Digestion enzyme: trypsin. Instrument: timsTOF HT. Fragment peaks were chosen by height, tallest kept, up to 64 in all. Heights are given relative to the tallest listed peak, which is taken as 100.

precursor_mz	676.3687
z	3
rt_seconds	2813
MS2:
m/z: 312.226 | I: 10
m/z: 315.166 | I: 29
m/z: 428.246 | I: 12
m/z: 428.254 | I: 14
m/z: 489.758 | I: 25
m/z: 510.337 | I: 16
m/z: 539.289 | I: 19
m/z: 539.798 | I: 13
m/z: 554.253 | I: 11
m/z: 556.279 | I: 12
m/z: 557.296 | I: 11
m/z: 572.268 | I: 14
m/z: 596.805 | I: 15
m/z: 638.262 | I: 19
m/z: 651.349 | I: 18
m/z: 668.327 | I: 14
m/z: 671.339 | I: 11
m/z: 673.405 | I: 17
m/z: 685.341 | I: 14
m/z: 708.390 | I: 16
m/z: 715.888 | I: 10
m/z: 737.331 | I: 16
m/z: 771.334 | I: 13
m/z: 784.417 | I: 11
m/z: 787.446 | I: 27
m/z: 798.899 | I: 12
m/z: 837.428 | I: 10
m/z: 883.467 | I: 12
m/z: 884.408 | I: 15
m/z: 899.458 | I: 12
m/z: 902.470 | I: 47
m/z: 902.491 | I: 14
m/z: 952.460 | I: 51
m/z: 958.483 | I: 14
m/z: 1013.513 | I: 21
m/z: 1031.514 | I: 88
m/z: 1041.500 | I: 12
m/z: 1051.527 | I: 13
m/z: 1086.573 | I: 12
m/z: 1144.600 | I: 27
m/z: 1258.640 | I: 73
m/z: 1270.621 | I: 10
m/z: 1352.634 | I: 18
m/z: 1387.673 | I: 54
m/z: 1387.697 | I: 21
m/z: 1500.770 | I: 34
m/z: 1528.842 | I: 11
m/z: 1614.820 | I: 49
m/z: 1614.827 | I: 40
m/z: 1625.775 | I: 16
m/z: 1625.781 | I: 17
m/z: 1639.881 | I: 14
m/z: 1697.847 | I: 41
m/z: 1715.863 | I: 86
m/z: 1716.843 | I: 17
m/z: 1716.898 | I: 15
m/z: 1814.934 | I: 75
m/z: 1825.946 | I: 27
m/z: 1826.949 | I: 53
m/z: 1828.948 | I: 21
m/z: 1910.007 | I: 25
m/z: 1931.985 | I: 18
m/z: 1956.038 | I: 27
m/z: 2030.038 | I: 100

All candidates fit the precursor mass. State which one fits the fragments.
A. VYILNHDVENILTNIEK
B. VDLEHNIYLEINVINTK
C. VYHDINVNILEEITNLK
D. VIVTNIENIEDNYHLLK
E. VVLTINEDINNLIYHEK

The answer is D. b and y ions matched: 0 for A, 0 for B, 0 for C, 13 for D and 6 for E.

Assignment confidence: 99%
Peak assignments: [(1031.51, "y8"), (1715.86, "y14"), (1814.93, "y15"), (1258.64, "y10"), (1614.82, "y13"), (902.47, "y7"), (1697.85, "y14-H2O"), (1500.77, "y12"), (315.17, "int VTN"), (787.45, "y6"), (1144.60, "y9"), (1910.01, "y16-H2O"), (1013.51, "y8-H2O"), (1387.70, "y11"), (673.41, "y5"), (510.34, "y4"), (428.25, "int IVTN"), (685.34, "y11-H2O^2+"), (798.90, "y13-H2O^2+"), (899.46, "y15-NH3^2+"), (312.23, "b3")]